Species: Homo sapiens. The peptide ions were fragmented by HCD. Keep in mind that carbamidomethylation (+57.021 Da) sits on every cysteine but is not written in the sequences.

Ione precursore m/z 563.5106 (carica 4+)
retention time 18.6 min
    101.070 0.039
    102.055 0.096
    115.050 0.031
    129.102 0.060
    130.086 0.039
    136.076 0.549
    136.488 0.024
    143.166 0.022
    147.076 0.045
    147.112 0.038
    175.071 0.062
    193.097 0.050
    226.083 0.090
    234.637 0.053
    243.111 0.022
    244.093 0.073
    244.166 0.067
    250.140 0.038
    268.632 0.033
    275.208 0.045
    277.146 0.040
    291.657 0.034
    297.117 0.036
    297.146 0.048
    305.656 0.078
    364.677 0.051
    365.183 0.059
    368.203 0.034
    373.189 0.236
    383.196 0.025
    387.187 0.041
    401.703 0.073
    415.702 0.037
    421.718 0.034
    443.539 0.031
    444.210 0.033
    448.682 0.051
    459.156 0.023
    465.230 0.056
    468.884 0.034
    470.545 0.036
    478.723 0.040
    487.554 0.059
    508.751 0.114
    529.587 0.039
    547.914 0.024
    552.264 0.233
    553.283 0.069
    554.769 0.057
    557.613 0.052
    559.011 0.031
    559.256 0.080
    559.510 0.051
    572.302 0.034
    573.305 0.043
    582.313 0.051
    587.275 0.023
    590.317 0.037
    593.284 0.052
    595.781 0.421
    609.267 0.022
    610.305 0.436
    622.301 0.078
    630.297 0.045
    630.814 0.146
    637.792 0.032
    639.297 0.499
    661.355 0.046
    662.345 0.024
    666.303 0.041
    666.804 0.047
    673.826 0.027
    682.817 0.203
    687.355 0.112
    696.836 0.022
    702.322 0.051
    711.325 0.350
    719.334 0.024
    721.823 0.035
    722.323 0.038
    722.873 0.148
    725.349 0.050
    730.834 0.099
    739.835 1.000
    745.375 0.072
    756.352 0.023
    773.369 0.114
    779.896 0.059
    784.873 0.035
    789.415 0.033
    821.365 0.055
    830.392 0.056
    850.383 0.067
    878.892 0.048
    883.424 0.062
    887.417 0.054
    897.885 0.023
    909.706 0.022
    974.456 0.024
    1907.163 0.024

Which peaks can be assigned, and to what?
421.718 y7++; 465.230 y8++ +S; 508.751 y9++ +S; 552.264 y10++ +S; 595.781 y11++ +S; 639.297 y12++ +S; 682.817 y13++ +S; 711.325 y14++ +G; 739.835 y15++ +G; 821.365 y16++ +Y; 547.914 y16+++; 368.203 b3 +PRN; 553.283 b5 +QG; 277.146 b5++; 610.305 b6 +G; 305.656 b6++; 773.369 b7 +Y; 387.187 b7++; 830.392 b8 +G; 415.702 b8++; 887.417 b9 +G; 444.210 b9++; 974.456 b10 +S; 661.355 y6-H2O; 662.345 y6-NH3; 587.275 y11-NH3++; 630.297 y12-H2O++; 702.322 y14-H2O++; 730.834 y15-H2O++; 268.632 b5-NH3++; 593.284 b6-NH3; 297.146 b6-NH3++; 756.352 b7-NH3; 478.723 b10-H2O++; 609.267 b13-H2O++; 582.313 a6; 745.375 a7; 559.011 precursor-H2O++++; 559.256 precursor-NH3++++; 115.050 GG internal; 147.076 SS-CO internal; 175.071 SS internal; 243.111 NQ internal; 101.070 Q immonium; 136.076 Y immonium; 559.510 precursor-NH3++++ isotope

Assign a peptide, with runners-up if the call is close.
PRNQGGYGGSSSSSSYGSGRRF
Est. probability: 0.99

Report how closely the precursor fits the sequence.
Error in ppm: -1.3 (calculated m/z 563.5113).